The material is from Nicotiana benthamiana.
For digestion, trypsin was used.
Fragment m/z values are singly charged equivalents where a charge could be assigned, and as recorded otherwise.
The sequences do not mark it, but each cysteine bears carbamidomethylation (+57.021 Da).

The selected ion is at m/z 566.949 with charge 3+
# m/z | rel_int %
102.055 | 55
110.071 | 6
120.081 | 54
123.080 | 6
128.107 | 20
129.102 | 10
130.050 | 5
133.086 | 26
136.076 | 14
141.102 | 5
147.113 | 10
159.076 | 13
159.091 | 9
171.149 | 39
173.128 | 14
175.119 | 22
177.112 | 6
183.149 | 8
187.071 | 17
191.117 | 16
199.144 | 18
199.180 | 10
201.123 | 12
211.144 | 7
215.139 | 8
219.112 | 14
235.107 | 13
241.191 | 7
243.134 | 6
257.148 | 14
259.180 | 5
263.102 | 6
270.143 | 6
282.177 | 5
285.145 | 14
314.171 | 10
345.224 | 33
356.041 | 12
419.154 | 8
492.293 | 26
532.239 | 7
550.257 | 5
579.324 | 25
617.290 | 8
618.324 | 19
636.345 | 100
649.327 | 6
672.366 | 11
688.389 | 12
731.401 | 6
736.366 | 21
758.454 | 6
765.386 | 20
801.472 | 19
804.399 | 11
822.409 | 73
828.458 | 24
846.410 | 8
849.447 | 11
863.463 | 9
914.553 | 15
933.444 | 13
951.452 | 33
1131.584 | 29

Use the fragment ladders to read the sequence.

The precursor has m/z 566.949 and charge 3+, which gives a neutral mass of 1697.825 Da.

Take water plus a proton (19.018) as the start and read the y series from the C-terminus:
y1 175.119: +156.101 = R
y3 345.224: +170.105 = maybe A + V, or G + L/I; order not shown
y4 492.293: +147.069 = F
y5 579.324: +87.031 = S
y6 636.345: +57.021 = G
y7 765.386: +129.041 = E
y8 822.409: +57.023 = G
y9 951.452: +129.043 = E
Interval from the last y ion to the full peptide (MH+): 747.38 = an unread stretch

b ladder as read from the N-terminus, with a proton (1.007) as the base:
b2 199.144: +198.137 = maybe V + V
b3 314.171: +115.027 = D

Joining the ladders at b 314.171 and y 951.452: 434.22 = an unread stretch

Putting the steps together: [gap 198.137]D[gap 434.22]EGEGSF[gap 170.105]R. This is not a full sequence.

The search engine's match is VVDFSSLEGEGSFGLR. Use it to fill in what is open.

VV accounts for the 198.137 gap (calc. 198.137).
FSSL accounts for the 434.22 gap (calc. 434.217).
GL accounts for the 170.105 gap (calc. 170.106).
The peptide's calculated mass is 1697.826 Da.

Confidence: 0.99
Labelled peaks: 636.345 -> y6 | 822.409 -> y8 | 102.055 -> E immonium | 120.081 -> F immonium | 171.149 -> a2 | 345.224 -> y3 | 951.452 -> y9 | 492.293 -> y4 | 579.324 -> y5 | 175.119 -> y1 | 765.386 -> y7 | 199.144 -> b2 | 187.071 -> internal-EG | 173.128 -> internal-SL-CO | 159.076 -> internal-EG-CO | 235.107 -> internal-FS | 933.444 -> y9-H2O | 201.123 -> internal-SL | 804.399 -> y8-H2O | 314.171 -> b3 | 617.290 -> b6-H2O | 215.139 -> internal-LE-CO | 263.102 -> internal-DF | 243.134 -> internal-LE